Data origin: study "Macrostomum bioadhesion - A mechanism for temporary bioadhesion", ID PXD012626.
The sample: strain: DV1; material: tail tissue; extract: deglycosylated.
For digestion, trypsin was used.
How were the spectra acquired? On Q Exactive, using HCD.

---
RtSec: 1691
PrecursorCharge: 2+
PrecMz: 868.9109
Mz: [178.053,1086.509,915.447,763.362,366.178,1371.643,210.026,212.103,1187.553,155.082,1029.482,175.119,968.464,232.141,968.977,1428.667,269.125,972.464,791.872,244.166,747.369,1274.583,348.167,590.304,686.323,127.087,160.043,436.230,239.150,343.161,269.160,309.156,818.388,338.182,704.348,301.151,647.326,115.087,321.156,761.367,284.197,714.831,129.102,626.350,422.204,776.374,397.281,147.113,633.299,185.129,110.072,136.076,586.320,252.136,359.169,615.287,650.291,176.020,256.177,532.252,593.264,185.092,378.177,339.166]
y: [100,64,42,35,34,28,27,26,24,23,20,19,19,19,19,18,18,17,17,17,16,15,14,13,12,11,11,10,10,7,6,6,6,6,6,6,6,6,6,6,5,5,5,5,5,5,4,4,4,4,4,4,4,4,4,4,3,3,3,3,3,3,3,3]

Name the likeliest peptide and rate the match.
PGGPGPSTGGGPGGGGPGGFGR
Reliability: high, 98%

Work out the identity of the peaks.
{"y_1 +R": 175.119, "y_2 +G": 232.141, "y_4 +GF": 436.230, "y_6 +PG": 590.304, "y_7 +G": 647.326, "y_8 +G": 704.348, "y_9 +G": 761.367, "y_10 +G": 818.388, "y_11 +P": 915.447, "y_12 +G": 972.464, "y_13 +G": 1029.482, "y_14 +G": 1086.509, "y_15 +T": 1187.553, "y_16 +S": 1274.583, "y_17 +P": 1371.643, "y_17++": 686.323, "y_18 +G": 1428.667, "y_18++": 714.831, "y_19++ +P": 763.362, "y_20++ +G": 791.872, "b_2 +PG": 155.082, "b_3 +G": 212.103, "b_4 +P": 309.156, "b_5 +G": 366.178, "b_5-H2O": 348.167, "b_7-H2O": 532.252, "b_8-H2O": 633.299, "a_2": 127.087, "a_5": 338.182, "int. PS": 185.092, "int. PGP": 252.136, "int. GGPG": 269.125, "int. PGPS": 339.166, "int. GPST": 343.161, "int. PGGF": 359.169}

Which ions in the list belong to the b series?
b2, b3, b4 and b5.

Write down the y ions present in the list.
y1, y2, y4, y6, y7, y8, y9, y10, y11, y12, y13, y14, y15, y16, y17, y18, y19 and y20.

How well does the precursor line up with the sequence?
That is an error of +2.6 ppm, since the calculated m/z is 868.9086.